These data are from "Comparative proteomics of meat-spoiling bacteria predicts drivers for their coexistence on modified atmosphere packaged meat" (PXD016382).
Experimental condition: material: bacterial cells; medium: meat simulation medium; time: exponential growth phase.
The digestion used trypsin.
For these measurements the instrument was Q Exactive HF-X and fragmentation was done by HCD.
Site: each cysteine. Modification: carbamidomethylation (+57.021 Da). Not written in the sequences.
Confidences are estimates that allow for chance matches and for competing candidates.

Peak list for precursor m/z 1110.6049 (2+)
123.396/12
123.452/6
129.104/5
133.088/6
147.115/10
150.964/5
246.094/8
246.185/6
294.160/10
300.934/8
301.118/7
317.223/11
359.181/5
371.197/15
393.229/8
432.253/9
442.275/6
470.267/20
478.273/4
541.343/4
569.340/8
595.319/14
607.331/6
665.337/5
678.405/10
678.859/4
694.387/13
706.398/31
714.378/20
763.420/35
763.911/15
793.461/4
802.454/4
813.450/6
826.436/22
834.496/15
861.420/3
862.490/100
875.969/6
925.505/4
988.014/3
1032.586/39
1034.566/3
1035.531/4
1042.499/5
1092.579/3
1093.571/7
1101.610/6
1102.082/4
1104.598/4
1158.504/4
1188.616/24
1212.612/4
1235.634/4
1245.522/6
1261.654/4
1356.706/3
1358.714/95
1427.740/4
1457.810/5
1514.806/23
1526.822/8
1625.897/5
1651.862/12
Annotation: y1 +K at 147.12, y2 +V at 246.19, y3 +A at 317.22, y4 +D at 432.25, y5 +Y at 595.32, y6 +V at 694.39, y7 +V at 793.46, y10 +PAA at 1032.59, y13 +GGD at 1261.65, y14 +P at 1358.71, y16 +GV at 1514.81, y17 +H at 1651.86, y17²⁺ at 826.44, y18²⁺ +V at 875.97, y19²⁺ +V at 925.51, b4 at 371.20, b5 +V at 470.27, b6 +V at 569.34, b7 +H at 706.40, b8 +G at 763.42, b9 +V at 862.49, b13 at 1188.62, b15 +PA at 1356.71, b15²⁺ at 678.86, b16 +A at 1427.74, b16²⁺ at 714.38, b17 +V at 1526.82, b17²⁺ at 763.91, b18 +V at 1625.90, b18²⁺ at 813.45, b21²⁺ +YDA at 988.01, a2 at 129.10, a5 at 442.28, a6 at 541.34, a7 at 678.41, a9 at 834.50, p-NH3²⁺ at 1102.08, int VHG at 294.16, int VVHG at 393.23
Ranked matches:
- VGVDVVHGVPGGDPAAVVYDAVK, probability 99%
Modified residues: none | Chemical formula: C100H158N26O31 | Monoisotopic mass: 2219.1586 Da | Intensity explained: 83% | Organism: Carnobacterium divergens | Measured neutral mass: 2219.195 Da